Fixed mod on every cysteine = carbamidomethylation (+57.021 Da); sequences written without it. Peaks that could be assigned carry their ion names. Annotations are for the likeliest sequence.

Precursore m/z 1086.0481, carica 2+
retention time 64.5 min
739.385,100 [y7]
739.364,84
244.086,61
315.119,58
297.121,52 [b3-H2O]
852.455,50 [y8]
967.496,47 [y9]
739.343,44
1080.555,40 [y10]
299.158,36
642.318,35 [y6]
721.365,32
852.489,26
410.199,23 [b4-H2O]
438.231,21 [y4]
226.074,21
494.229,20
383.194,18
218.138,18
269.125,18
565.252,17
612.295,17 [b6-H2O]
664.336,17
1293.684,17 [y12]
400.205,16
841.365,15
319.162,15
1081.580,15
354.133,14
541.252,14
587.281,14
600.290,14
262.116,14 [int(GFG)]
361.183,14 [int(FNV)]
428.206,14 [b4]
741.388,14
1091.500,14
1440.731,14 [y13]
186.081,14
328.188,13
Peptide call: ENALTTTFNVIDLPGFGYAK [fair, 70%] or ENALMATFNVIDLPGFGYAK [speculative, 20%]
Different peptides fit this precursor.

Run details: Sample details: organism: Helicobacter pylori. Digestion enzyme: trypsin.